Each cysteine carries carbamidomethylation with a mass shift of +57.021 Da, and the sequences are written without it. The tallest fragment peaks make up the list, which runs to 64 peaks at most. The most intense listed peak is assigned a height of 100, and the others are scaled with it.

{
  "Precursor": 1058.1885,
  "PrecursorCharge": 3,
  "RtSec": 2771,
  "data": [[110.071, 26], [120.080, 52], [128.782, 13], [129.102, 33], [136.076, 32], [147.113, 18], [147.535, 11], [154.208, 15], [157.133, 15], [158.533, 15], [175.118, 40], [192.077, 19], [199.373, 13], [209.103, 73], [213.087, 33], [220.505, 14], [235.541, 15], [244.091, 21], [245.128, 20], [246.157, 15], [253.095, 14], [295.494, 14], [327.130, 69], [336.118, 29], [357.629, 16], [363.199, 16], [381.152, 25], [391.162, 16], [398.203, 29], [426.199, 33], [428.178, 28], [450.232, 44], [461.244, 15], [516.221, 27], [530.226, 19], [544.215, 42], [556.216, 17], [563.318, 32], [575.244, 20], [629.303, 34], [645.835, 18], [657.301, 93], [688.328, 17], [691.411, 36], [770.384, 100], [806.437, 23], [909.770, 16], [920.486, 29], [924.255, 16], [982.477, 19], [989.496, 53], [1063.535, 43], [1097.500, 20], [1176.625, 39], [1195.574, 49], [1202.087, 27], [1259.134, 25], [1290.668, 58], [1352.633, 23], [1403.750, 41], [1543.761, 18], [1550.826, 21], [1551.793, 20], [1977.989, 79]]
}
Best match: AHGDYILPDNVPSNEFLNLE[Methyl]NDKISTSR, high
Modified residues: methylation on E20
Monoisotopic mass: 3171.5473 Da
Precursor error: -1.1 ppm
Matched intensity: 77%
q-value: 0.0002
From protein: Methionine--tRNA ligase (metG, A0A2M8TIC0)
Protein positions: 317-344
Order not fixed by the main ion series: A1-H2, G3-D4, P8-V11, P12-E15, T26-S27
Identified fragments:
110.071	imm H
120.080	imm F
136.076	imm Y
175.118	y1
209.103	b2
213.087	internal PD
244.091	internal NE
245.128	y2-NH3
327.130	internal PDN
336.118	internal GDY
363.199	y3
381.152	b4
391.162	internal NEF
398.203	internal NVPS
426.199	internal PDNV
428.178	internal PSNE
450.232	y4
516.221	a5
544.215	b5
563.318	y5
575.244	internal PSNEF
629.303	a6
645.835	y11²⁺
657.301	b6
688.328	internal PSNEFL
691.411	y6
770.384	b7
806.437	y7
920.486	y8
989.496	y17²⁺
1063.535	y9
1176.625	y10
1195.574	b11
1202.087	y21²⁺
1290.668	y11
1403.750	y12
1550.826	y13
1977.989	y17

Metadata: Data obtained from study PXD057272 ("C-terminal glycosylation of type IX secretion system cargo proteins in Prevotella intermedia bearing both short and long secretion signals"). Derived from Prevotella intermedia ATCC 25611 = DSM 20706. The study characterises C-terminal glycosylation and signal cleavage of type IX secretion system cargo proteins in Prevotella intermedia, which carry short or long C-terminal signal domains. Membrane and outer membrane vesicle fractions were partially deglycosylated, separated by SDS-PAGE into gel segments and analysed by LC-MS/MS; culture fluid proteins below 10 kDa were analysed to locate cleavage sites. Experimental condition: strain: ATCC 25611; medium: brain-heart infusion and tryptic soy broth with hemin, vitamin K and cysteine; time: 24 h growth. Protease: trypsin. Source instrument: Orbitrap Fusion Lumos.